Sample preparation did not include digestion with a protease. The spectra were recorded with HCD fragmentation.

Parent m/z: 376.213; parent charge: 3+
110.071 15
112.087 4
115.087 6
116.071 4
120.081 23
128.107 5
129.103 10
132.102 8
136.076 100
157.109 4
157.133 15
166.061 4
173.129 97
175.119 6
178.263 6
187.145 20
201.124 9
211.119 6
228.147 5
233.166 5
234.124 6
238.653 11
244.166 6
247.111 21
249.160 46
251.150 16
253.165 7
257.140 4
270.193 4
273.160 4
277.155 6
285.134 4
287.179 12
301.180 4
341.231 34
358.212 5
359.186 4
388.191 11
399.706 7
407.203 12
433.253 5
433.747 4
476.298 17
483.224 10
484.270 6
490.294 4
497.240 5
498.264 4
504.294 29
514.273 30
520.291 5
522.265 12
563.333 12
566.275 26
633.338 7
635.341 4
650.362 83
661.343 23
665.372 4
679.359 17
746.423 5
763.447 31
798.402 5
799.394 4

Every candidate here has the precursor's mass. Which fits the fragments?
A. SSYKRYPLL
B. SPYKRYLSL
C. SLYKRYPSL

Candidate C.

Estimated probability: 0.95
Fragment assignments:
* 136.08 = immonium Y
* 173.13 = a2
* 763.45 = y6
* 201.12 = b2
* 132.10 = y1
* 746.42 = y6-NH3
* 520.29 = y8²⁺
* 112.09 = immonium R-NH3
* 635.34 = y5
* 498.26 = b8²⁺